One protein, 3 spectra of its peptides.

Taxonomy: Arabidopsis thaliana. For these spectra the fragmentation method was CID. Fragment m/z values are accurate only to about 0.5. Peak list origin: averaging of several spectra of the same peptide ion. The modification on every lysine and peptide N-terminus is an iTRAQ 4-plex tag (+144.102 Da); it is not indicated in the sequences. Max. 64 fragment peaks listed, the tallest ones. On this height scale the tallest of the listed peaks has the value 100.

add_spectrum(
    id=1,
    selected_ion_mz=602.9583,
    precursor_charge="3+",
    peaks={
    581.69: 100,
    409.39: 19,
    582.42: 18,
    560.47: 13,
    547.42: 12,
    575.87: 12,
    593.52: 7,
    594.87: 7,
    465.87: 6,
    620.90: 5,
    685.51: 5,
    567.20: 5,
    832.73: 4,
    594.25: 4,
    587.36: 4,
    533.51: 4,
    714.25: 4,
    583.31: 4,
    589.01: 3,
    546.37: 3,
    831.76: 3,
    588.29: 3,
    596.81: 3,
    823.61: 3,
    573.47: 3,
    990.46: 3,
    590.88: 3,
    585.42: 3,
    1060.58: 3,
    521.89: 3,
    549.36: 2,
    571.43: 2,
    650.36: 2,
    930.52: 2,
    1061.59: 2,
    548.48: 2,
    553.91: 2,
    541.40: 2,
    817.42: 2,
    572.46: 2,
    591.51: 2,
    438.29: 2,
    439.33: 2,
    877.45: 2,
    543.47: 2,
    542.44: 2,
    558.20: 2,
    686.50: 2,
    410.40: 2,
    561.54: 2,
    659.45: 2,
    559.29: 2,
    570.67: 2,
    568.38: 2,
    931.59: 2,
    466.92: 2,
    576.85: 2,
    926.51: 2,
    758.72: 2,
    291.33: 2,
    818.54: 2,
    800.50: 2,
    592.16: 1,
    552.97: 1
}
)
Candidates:
- TREGNDLYM[+15.9949]EM[+15.9949]K, very strong, 99%
Peak labels:
ion	m/z
b(6)++	409.39
a(4)+	560.47
b(8)++	547.42
b(7)++	465.87
b(9)++	620.90
y(3)+	567.20
y(4)+	714.25
y(6)+	990.46
b(7)+	930.52
b(6)+	817.42
y(3)+ iso1	568.38

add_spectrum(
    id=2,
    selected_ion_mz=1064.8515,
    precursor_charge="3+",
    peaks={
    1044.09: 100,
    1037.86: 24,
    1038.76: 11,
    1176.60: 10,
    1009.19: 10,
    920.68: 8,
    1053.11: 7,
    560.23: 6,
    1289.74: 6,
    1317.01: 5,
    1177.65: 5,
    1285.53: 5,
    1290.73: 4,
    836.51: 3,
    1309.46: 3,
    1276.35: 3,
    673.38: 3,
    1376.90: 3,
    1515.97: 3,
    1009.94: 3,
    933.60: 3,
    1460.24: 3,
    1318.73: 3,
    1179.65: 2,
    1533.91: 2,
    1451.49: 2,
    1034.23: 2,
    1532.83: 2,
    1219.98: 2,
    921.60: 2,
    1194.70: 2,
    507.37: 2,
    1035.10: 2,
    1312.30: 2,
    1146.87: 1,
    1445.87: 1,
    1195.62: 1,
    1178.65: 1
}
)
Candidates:
- EGNDLYM[+15.9949]EM[+15.9949]KESGVINEQNLAESK, very strong, 99%
Peak labels:
ion	m/z
y(9)+	1176.60
b(15)++	1009.19
b(4)+	560.23
y(10)+	1289.74
y(9)+ iso1	1177.65
y(10)+ iso1	1290.73
b(6)+	836.51
b(5)+	673.38
y(7)+	933.60
y(23)++	1460.24
y(13)+ iso1	1533.91
y(13)+	1532.83
b(18)++	1194.70
y(3)+	507.37
y(12)+	1445.87

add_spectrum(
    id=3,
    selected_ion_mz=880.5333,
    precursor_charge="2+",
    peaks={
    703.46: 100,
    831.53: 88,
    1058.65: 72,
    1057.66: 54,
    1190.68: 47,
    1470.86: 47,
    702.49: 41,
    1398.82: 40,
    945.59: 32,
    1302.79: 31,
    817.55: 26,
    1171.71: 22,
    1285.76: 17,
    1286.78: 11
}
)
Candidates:
- TVLIMELINNIAK, very strong, 99%
Peak labels:
ion	m/z
y(5)+	703.46
b(6)+	831.53
y(8)+	1058.65
b(8)+	1057.66
b(5)+	702.49
b(11)+	1398.82
y(10)+	1302.79
b(9)+	1171.71
b(10)+	1285.76
b(10)+ iso1	1286.78

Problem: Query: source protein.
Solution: ATP synthase subunit beta, chloroplastic (atpB, P19366).

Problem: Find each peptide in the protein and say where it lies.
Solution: TVLIMELINNIAK (179-191), TREGNDLYMEMK (206-217), EGNDLYMEMKESGVINEQNLAESK (208-231).

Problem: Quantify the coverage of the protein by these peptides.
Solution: A total of 39 of 498 residues (8%).